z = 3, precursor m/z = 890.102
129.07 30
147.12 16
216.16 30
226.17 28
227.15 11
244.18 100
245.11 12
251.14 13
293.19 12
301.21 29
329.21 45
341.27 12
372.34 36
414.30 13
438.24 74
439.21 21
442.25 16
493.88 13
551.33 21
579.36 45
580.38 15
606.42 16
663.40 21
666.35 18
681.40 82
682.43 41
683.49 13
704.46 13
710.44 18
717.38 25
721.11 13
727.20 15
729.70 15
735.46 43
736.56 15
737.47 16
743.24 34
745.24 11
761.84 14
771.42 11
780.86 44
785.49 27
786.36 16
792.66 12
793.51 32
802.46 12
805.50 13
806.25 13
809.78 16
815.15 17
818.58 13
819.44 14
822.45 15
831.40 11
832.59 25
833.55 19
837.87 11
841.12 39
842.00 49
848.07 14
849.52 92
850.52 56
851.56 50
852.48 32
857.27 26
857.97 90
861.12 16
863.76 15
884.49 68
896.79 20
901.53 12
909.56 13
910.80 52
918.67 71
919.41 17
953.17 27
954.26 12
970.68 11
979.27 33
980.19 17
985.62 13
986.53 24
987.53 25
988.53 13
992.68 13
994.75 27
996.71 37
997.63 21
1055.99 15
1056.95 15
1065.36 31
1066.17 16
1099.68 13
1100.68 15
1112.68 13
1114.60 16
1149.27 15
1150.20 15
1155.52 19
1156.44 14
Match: SGAILHSS[Phospho]PESASHQLHPAPPDKPK 0.95
PTMs: phosphorylation on S8
Chemical formula: C113H179N34O39P
From protein: Leucine zipper putative tumor suppressor 1 (LZTS1, Q9Y250)
Position in protein: 134-158
Measured neutral mass: 2667.284 Da
Order not shown by the fragments: S1-A3, P9-E10, A12-Q15, P18-A19, P20-D22
Matched peaks:
mz,ion
244.18,y2
849.52,y8
681.40,y6
918.67,y17++
884.49,precursor-H2O+++
850.52,y8 isotope
910.80,b17++
842.00,b16++
579.36,b6
329.21,b4
780.86,y21+++
735.46,b8-H3PO4 or y7-NH3
682.43,y6 isotope
996.71,y19-H3PO4++
372.34,y3
743.24,y20+++
129.07,y1-H2O
216.16,b3
301.21,a4
226.17,y2-H2O
994.75,b19++
953.17,y18-H3PO4++
785.49,b15++
986.53,y9
551.33,a6
666.35,b7
147.12,y1
442.25,b5
580.38,b6 isotope
1149.27,b22++
761.84,y14++
1099.68,y10
985.62,b19-H2O++
414.30,a5
805.50,y15++
341.27,y6++
901.53,b17-H2O++

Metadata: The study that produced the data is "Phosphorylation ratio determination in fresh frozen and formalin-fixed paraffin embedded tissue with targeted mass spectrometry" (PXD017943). Taxonomy: Homo sapiens. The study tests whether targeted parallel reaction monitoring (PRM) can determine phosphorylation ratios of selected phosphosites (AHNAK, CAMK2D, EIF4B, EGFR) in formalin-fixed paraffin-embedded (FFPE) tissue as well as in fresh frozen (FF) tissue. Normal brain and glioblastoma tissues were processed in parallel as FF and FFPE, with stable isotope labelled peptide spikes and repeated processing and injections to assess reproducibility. Recorded for this sample: material: fresh frozen brain tissue; clinical group: normal brain. Instrument | Orbitrap Fusion Lumos. MS2 resolution: low (0.5 m/z tolerance).